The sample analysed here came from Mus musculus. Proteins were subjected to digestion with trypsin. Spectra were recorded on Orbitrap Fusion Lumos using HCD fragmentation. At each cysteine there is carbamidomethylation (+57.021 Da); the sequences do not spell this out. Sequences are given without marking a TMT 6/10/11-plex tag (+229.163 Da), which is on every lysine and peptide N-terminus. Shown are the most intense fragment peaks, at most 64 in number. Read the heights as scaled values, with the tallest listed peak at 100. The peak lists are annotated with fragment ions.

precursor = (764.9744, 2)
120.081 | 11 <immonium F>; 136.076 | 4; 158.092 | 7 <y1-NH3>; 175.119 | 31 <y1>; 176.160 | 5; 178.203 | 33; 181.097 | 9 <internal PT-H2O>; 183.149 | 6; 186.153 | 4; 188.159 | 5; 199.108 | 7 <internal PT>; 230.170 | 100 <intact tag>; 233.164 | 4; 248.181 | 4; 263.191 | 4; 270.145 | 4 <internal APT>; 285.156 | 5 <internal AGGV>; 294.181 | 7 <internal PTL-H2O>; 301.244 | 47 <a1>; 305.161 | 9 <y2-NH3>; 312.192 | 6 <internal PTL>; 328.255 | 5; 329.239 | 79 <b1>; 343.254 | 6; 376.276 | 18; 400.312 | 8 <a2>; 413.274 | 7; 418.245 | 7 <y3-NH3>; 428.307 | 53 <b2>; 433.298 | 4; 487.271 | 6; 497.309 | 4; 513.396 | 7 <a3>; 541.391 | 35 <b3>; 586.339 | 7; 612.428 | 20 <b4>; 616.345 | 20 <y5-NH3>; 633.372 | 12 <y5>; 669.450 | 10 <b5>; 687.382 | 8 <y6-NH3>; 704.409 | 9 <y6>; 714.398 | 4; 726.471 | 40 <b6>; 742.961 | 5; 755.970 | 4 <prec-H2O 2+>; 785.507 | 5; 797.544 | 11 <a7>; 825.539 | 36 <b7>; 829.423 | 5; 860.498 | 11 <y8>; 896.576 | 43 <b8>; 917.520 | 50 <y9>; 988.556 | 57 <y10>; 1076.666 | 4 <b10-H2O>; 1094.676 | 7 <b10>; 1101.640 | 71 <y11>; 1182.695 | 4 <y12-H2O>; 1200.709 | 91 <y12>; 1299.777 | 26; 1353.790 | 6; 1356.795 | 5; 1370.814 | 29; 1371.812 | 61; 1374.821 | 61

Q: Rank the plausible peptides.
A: VVLAGGVAPTLFR - very strong

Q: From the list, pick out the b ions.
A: b1, b2, b3, b4, b5, b6, b7, b8 and b10.

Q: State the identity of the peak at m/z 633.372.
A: m/z 633.372 = y5; the last 5 residues (PTLFR), charge 1+.

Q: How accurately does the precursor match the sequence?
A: Taking 764.9743 as the calculated m/z, the error equals +0.2 ppm.

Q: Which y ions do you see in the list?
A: y1, y5, y6, y8, y9, y10, y11 and y12.